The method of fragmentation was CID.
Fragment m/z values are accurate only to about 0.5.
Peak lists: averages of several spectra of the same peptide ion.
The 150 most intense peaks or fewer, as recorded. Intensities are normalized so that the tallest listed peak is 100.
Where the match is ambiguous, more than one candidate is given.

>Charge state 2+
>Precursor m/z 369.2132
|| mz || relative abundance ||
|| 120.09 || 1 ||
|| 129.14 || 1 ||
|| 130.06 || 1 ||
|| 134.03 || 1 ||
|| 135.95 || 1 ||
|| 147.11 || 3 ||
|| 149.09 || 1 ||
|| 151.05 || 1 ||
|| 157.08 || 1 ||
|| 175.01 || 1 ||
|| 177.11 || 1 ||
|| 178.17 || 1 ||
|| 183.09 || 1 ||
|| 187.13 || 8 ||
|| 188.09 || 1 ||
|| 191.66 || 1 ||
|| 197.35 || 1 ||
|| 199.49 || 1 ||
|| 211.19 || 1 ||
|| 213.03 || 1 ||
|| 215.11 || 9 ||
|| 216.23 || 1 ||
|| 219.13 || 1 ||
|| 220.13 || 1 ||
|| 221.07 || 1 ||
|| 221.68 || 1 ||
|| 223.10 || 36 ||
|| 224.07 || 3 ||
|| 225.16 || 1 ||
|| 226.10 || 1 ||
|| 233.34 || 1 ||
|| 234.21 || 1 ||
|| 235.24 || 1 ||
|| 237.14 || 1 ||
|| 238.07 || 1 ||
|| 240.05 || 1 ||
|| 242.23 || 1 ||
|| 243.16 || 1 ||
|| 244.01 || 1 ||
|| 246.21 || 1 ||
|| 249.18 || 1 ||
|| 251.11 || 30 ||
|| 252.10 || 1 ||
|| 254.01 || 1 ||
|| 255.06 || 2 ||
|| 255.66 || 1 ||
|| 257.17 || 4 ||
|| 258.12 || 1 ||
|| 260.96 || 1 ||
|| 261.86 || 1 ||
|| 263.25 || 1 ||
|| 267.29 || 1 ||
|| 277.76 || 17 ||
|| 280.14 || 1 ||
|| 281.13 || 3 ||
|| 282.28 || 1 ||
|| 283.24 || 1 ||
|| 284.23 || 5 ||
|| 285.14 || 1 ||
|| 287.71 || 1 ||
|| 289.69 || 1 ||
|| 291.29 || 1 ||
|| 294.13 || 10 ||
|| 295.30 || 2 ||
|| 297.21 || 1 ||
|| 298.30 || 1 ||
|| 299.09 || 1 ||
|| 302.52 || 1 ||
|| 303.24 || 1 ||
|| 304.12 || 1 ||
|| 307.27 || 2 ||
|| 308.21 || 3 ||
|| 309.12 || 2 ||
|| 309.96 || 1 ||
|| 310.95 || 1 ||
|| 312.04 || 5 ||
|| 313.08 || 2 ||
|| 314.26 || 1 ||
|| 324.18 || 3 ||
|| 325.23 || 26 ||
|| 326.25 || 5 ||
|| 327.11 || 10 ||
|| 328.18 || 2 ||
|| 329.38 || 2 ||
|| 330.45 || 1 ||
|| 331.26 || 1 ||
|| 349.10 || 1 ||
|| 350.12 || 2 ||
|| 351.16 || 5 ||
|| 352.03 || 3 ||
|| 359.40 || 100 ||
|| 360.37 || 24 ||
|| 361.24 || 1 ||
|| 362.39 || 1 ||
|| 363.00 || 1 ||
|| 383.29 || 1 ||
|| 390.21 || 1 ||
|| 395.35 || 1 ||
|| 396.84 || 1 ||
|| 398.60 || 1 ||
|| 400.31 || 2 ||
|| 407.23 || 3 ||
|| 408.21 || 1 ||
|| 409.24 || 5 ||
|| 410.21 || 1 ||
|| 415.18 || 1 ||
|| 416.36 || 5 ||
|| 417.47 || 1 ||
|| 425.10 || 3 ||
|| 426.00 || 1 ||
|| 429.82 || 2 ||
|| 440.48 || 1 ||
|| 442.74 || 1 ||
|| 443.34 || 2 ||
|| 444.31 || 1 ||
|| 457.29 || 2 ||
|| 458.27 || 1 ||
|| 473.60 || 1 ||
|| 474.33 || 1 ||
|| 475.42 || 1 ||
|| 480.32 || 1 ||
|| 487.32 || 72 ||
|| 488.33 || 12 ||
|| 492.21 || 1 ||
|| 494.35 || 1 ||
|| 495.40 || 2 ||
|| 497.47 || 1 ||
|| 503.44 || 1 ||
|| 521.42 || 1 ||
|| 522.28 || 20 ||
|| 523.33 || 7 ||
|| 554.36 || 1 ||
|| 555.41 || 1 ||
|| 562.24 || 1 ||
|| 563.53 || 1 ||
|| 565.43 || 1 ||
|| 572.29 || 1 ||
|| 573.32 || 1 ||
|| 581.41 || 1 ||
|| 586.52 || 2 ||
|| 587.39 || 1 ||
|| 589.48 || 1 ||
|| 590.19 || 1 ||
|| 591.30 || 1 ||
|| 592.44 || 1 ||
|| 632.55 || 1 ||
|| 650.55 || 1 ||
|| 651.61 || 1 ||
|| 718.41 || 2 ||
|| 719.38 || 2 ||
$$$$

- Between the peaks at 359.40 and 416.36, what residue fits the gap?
  The gap comes to 56.96. The residue that fits is glycine (G), residue mass 57.02.

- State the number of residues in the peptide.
  7 residues.

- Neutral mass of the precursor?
  The value is 736.412 Da, the product of (m/z − 1.00728) and 2.

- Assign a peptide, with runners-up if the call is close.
  SYAGLVK (prob. 0.90)

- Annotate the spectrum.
  359.40 [y3], 487.32 [y5], 223.10 [a2], 251.11 [b2], 488.33 [y5 M+1], 294.13 [a3], 416.36 [y4], 351.16 [a4], 147.11 [y1], 417.47 [y4 M+1]

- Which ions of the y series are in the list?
  y1, y3, y4 and y5.